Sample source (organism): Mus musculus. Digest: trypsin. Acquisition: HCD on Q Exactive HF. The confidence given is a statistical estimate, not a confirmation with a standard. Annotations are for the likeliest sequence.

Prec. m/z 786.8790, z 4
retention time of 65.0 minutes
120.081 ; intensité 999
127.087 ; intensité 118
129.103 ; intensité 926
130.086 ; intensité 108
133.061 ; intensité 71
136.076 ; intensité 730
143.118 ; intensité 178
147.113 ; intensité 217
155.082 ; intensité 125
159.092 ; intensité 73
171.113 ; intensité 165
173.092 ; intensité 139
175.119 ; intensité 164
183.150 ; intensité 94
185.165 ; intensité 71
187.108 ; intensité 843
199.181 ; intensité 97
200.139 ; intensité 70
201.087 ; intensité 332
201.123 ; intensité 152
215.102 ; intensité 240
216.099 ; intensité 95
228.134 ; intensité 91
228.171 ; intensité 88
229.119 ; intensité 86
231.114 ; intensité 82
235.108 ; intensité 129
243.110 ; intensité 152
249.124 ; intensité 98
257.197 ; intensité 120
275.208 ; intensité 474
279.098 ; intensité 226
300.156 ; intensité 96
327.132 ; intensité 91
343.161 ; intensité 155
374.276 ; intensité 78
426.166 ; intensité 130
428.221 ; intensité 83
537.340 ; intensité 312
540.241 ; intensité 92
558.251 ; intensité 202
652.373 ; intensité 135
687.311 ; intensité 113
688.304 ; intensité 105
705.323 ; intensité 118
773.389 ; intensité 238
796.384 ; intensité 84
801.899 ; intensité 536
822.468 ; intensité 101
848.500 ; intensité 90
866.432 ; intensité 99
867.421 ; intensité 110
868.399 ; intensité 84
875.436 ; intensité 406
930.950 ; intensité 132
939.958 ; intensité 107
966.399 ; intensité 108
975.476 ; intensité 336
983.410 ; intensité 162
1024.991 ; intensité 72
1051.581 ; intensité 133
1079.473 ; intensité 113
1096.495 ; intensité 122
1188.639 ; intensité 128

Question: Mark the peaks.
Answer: 120.081: imm F, 129.103: y(1)-H2O, 187.108: a(2), 136.076: imm Y, 801.899: y(14)++, 275.208: y(2), 875.436: y(15)++, 975.476: y(17)++, 201.087: internal AE, 537.340: y(4), 215.102: b(2), 773.389: y(13)++, 279.098: internal YD, 147.113: y(1), 558.251: b(5), 143.118: internal VA-CO, 171.113: internal VA, 983.410: b(8), 343.161: b(3), 243.110: internal QN, 201.123: internal DI-CO, 173.092: internal AE-CO, 652.373: y(5), 1051.581: y(9), 930.950: y(16)-H2O++, 426.166: internal FYD, 1188.639: y(10), 155.082: internal GP, 1096.495: b(9), 257.197: y(2)-H2O, 705.323: b(6), 127.087: internal GP-CO, 687.311: b(6)-H2O, 1079.473: b(9)-NH3, 130.086: y(1)-NH3, 939.958: y(16)++, 822.468: y(7), 866.432: y(15)-H2O++, 249.124: internal TF, 300.156: internal VAE, 216.099: internal NT, 540.241: b(5)-H2O, 228.134: internal VQ, 228.171: internal VK, 229.119: internal DI, 231.114: internal TF-H2O, 374.276: y(3), 200.139: internal VQ-CO

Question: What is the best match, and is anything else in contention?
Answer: DVQNTFYDIVAEFGPMEHTQAVDYVKK (99%)